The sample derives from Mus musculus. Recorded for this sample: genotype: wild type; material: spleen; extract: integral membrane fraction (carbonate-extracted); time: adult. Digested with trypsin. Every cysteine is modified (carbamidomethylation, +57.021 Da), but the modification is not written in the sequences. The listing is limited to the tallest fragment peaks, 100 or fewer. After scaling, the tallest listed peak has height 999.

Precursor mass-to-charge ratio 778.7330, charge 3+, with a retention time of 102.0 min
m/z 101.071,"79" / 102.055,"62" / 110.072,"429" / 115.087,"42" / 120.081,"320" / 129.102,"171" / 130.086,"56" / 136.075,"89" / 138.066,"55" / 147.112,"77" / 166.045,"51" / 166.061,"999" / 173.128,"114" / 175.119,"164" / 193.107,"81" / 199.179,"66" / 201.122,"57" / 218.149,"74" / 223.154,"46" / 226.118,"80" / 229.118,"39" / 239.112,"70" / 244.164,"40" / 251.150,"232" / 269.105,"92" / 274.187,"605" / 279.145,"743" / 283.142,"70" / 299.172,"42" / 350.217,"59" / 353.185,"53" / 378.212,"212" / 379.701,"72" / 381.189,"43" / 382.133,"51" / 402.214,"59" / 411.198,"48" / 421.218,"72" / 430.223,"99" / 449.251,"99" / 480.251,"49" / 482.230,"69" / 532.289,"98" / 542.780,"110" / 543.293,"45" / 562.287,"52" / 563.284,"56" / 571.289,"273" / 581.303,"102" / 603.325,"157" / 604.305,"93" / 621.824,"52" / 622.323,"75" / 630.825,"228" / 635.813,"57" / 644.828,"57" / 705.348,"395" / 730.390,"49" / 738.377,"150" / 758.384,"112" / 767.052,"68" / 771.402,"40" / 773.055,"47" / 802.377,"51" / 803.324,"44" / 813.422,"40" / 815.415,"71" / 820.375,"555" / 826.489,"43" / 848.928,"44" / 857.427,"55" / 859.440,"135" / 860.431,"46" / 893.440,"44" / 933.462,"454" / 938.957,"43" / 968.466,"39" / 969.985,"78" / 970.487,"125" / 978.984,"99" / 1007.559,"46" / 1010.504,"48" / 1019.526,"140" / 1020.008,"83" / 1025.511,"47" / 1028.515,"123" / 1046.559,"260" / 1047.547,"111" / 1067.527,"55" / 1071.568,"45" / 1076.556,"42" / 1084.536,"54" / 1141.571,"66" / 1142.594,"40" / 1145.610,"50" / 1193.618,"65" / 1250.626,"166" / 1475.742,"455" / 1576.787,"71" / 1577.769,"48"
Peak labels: 175.119 y1 | 274.187 y2 | 604.305 y5 | 705.348 y6 | 353.185 y6++ | 820.375 y7 | 933.462 y8 | 1046.559 y9 | 1193.618 y10 | 1250.626 y11 | 1475.742 y13 | 738.377 y13++ | 1576.787 y14 | 857.427 y15++ | 978.984 y18++ | 1028.515 y19++ | 166.061 b1 | 279.145 b2 | 378.212 b3 | 449.251 b4 | 758.384 b7 | 379.701 b7++ | 859.440 b8 | 430.223 b8++ | 1084.536 b10 | 542.780 b10++ | 1141.571 b11 | 571.289 b11++ | 644.828 b12++ | 815.415 b15++ | 802.377 y7-H2O | 848.928 y15-NH3++ | 969.985 y18-H2O++ | 970.487 y18-NH3++ | 1019.526 y19-H2O++ | 1020.008 y19-NH3++ | 1076.556 y20-NH3++ | 532.289 b5-H2O | 603.325 b6-H2O | 421.218 b8-H2O++ | 1067.527 b10-NH3 | 562.287 b11-H2O++ | 635.813 b12-H2O++ | 138.066 a1 | 251.150 a2 | 350.217 a3 | 773.055 precursor-NH3+++ | 201.122 ID-CO internal | 226.118 PQ internal | 229.118 ID internal | 239.112 HT internal | 283.142 PQG internal | 381.189 ATAH internal | 411.198 TAHT internal | 543.293 PQGFL internal | 101.071 immonium Q | 110.072 immonium H | 120.081 immonium F
ID: (+27.99)-HIVATAHTPQGFLIDTSQDVR (0.80)
Neutral mass: 2333.177 Da